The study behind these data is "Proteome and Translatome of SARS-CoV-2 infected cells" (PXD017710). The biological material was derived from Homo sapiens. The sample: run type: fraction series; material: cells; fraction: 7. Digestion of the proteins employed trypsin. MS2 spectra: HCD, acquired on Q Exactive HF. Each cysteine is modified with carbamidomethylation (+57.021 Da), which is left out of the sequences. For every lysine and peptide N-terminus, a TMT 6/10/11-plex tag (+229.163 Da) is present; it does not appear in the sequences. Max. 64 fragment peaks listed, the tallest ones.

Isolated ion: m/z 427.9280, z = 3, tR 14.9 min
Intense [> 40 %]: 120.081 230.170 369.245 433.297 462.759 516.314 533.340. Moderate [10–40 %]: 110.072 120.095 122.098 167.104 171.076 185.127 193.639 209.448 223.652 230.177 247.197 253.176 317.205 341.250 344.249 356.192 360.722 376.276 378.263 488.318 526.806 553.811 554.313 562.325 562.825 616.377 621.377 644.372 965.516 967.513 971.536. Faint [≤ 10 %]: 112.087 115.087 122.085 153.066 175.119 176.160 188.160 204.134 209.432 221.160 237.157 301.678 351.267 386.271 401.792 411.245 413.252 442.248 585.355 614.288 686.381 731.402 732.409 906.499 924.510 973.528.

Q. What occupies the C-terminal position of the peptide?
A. That is lysine (K).

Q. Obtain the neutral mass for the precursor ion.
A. 1280.762 Da, obtained as 3 × (m/z − 1.00728).

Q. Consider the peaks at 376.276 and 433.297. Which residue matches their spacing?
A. Between the peaks lies a gap of 57.021, matching glycine (G), for which the residue mass is 57.021.

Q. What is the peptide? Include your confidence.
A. RFQSTGK (confidence 99%)

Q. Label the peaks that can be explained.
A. y1 at 376.276 | y2 at 433.297 | y4 at 621.377 | b1 at 386.271 | b1++ at 193.639 | b2 at 533.340 | b6 at 906.499 | y5-NH3 at 732.409 | b2-NH3 at 516.314 | b3-NH3 at 644.372 | b4-NH3 at 731.402 | immonium R-NH3 at 112.087 | immonium F at 120.081 | whole tag at 230.170

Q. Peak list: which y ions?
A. y1, y2 and y4.